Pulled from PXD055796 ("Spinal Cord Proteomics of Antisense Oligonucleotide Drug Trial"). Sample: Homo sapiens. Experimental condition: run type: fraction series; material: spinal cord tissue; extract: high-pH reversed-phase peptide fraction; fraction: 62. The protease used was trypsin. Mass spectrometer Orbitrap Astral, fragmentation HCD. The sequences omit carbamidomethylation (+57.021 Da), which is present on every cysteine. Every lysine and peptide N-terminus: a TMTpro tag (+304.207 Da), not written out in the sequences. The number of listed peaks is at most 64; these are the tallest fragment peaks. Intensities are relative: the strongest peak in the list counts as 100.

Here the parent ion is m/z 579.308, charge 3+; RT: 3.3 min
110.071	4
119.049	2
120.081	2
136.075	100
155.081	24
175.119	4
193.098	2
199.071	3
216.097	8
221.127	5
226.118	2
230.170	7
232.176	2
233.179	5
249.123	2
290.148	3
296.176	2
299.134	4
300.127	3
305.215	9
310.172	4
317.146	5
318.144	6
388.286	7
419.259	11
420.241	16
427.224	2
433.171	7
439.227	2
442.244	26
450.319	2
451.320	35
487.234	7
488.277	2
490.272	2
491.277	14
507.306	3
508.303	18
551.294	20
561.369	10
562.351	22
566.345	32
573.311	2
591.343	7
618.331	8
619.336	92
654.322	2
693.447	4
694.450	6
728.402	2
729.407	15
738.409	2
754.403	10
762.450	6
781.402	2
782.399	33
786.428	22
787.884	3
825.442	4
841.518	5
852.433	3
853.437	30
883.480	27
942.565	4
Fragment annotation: 451.320 is y1, 566.345 is y2, 729.407 is y3, 786.428 is y4, 883.480 is y5, 442.244 is y5^2, 420.241 is b1, 491.277 is b2, 619.336 is b3, 782.399 is b4, 853.437 is b5, 591.343 is a3, 754.403 is a4, 825.442 is a5, 573.311 is prec-H2O^3, 155.081 is int(PG), 226.118 is int(APG), 318.144 is int(PGY), 433.171 is int(PGYD), 136.075 is imm Y, 305.215 is whole tag
Proposed sequence: DAQYAPGYDK (near certain, 99%)
Monoisotopic mass: 1734.9074 Da | Matched intensity: 70% | Bonds covered: 9 of 9 | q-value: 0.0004 | Species: Homo sapiens | Neutral mass: 1734.902 Da